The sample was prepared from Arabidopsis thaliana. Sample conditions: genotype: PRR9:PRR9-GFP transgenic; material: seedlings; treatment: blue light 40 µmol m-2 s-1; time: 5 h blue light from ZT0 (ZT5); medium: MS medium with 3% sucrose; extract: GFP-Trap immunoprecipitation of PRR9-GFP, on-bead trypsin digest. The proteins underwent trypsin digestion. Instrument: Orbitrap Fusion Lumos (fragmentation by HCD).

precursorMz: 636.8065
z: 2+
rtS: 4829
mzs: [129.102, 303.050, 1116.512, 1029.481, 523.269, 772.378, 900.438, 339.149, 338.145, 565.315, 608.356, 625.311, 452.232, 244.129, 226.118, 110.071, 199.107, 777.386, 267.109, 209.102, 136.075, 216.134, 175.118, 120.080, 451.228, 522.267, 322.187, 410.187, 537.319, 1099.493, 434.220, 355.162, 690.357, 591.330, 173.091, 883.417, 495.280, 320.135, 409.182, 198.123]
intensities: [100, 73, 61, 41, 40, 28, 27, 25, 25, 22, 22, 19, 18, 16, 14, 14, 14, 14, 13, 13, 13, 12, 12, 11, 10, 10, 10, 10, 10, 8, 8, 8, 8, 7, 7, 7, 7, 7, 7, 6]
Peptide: (cam)-VSEQFTAMFR, 75%
Annotation:
175.118 → y1+
322.187 → y2+
625.311 → y5+
772.378 → y6+
900.438 → y7+
1029.481 → y8+
1116.512 → y9+
244.129 → b2+
883.417 → y7-NH3+
1099.493 → y9-NH3+
226.118 → b2-H2O+
355.162 → b3-H2O+
129.102 → a1+
216.134 → a2+
173.091 → int(TA)
120.080 → immonium F